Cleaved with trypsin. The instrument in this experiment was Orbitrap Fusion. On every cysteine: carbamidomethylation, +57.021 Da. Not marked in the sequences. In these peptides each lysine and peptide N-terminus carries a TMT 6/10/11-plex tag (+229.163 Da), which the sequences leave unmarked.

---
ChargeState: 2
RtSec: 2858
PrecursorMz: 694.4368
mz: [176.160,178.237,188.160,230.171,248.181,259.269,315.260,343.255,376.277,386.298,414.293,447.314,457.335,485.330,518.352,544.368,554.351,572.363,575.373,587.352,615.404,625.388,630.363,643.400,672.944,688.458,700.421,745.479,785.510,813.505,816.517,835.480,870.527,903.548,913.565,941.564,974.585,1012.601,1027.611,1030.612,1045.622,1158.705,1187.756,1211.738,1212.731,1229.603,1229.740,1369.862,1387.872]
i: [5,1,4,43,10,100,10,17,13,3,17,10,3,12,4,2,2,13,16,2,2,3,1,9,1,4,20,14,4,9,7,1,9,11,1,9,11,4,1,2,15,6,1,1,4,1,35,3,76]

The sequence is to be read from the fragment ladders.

Precursor m/z = 694.4368, charge = 2+, neutral mass = 1386.859 Da.

y-ion ladder, read starting at the C-terminus, from H2O plus a proton (19.018):
y1 376.277: +357.259 = K(+229.16)
y2 447.314: +71.037 = A
y3 518.352: +71.038 = A
y4 575.373: +57.021 = G
y5 688.458: +113.085 = L/I
y6 745.479: +57.021 = G
y7 816.517: +71.038 = A
y8 903.548: +87.031 = S
y9 974.585: +71.037 = A
y10 1045.622: +71.037 = A
From: last y ion; to: whole peptide (MH+); difference: 342.24 = L/I with the terminal +229.16

b-ion ladder, read starting at the N-terminus, from a single proton (1.007):
b1 343.255: +342.248 = L/I with the terminal +229.16
b2 414.293: +71.038 = A
b3 485.330: +71.037 = A
b4 572.363: +87.033 = S
b5 643.400: +71.037 = A
b6 700.421: +57.021 = G
b7 813.505: +113.084 = L/I
b8 870.527: +57.022 = G
b9 941.564: +71.037 = A
b10 1012.601: +71.037 = A
From the final b ion to the whole peptide (MH+ minus water): 357.25 = K(+229.16)

Matched to LAASAGIGAAK, 1386.860 Da calc. The ladders do not distinguish L from I.

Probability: 99%
Assignments: {"376.28": "y1", "447.31": "y2", "518.35": "y3", "575.37": "y4", "688.46": "y5", "745.48": "y6", "816.52": "y7", "903.55": "y8", "974.59": "y9", "1045.62": "y10", "343.26": "b1", "414.29": "b2", "485.33": "b3", "572.36": "b4", "643.40": "b5", "700.42": "b6", "813.51": "b7", "870.53": "b8", "941.56": "b9", "1012.60": "b10", "1027.61": "y10-H2O", "554.35": "b4-H2O", "625.39": "b5-H2O", "315.26": "a1", "386.30": "a2", "457.34": "a3", "544.37": "a4", "615.40": "a5", "785.51": "a7", "913.57": "a9", "1387.87": "parent", "230.17": "cleaved tag"}